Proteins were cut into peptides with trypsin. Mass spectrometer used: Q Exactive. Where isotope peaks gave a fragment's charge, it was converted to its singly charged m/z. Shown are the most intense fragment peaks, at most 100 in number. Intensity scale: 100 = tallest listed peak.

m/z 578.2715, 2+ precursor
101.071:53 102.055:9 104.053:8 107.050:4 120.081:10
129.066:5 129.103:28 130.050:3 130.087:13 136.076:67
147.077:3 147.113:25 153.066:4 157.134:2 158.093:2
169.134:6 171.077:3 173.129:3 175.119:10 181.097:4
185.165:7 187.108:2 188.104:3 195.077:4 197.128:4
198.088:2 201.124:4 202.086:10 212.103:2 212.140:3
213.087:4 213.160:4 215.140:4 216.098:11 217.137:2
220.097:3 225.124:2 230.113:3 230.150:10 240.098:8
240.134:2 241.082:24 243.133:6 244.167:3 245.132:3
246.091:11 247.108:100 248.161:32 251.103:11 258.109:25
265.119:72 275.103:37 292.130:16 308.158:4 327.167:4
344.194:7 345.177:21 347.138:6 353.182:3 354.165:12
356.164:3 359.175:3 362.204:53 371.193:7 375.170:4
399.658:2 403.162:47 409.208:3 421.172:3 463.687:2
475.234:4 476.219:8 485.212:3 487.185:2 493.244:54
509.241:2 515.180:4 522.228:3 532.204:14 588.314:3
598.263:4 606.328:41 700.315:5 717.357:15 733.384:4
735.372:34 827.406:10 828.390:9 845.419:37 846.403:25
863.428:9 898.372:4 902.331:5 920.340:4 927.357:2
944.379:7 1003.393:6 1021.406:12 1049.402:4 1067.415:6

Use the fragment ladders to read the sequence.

Precursor (2+) at m/z 578.2715: neutral mass 1154.528 Da.

y series, C-terminal end first, starting from the mass of water plus a proton (19.018):
y1 147.113: +128.095 = K
y2 248.161: +101.048 = T
y3 362.204: +114.043 = N
y4 493.244: +131.040 = M
y5 606.328: +113.084 = L/I
y6 735.372: +129.044 = E
y7 863.428: +128.056 = Q
Difference between MH+ and the last y ion: 292.11 = perhaps E + Y (order unknown)

Reading, N- to C-terminus: [292.11]QELMNTK (unresolved stretches are given as masses). Each L may be isoleucine.

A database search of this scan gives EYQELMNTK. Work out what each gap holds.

The gap of 292.11 is EY, calculated 292.106.
Whole peptide: calculated 1154.528 Da, measured 1154.528.

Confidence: 0.99
Explained peaks:
147.11  y1
248.16  y2
362.20  y3
493.24  y4
606.33  y5
735.37  y6
863.43  y7
421.17  b3
129.10  y1-H2O
130.09  y1-NH3
230.15  y2-H2O
344.19  y3-H2O
345.18  y3-NH3
475.23  y4-H2O
476.22  y4-NH3
588.31  y5-H2O
717.36  y6-H2O
845.42  y7-H2O
846.40  y7-NH3
275.10  b2-H2O
403.16  b3-H2O
532.20  b4-H2O
102.06  a1
265.12  a2
188.10  internal-NT-CO
198.09  internal-NT-H2O
215.14  internal-EL-CO
216.10  internal-NT
217.14  internal-LM-CO
225.12  internal-EL-H2O
230.11  internal-QE-CO
240.10  internal-QE-H2O
243.13  internal-EL
245.13  internal-LM
246.09  internal-MN
258.11  internal-QE
292.13  internal-YQ
347.14  internal-MNT
353.18  internal-QEL-H2O
359.18  internal-LMN
371.19  internal-QEL
101.07  imm. Q
104.05  imm. M
136.08  imm. Y